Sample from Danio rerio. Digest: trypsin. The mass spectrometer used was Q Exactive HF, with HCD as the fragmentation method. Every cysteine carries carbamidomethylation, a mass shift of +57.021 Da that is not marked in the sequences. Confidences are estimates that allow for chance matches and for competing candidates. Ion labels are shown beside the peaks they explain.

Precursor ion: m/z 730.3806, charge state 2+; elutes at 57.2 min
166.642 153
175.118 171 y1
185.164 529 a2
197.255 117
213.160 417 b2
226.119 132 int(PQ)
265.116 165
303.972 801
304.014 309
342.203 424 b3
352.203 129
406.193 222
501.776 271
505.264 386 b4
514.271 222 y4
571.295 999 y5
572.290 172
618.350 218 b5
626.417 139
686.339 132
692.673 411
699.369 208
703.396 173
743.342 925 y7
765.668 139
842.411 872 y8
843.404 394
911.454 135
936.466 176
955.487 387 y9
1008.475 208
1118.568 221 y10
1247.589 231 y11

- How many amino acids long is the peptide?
  13 amino acid residues.

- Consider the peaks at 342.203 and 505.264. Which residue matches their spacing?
  Between the peaks lies a gap of 163.061, matching tyrosine (Y), for which the residue mass is 163.063.

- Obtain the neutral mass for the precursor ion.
  By the relation M = (m/z − 1.00728) × 2, M is 1458.747 Da.

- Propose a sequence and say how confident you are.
  1. VIEYLVGDGPQNR - 99%

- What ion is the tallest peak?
  The signal at m/z 571.295 is annotated y5: the last 5 residues (GPQNR), charge 1+.

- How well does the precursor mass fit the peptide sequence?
  The calculated value is m/z 730.3806, and the resulting error is 0.0 ppm.

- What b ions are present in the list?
  b2, b3, b4 and b5.

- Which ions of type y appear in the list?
  y1, y4, y5, y7, y8, y9, y10 and y11.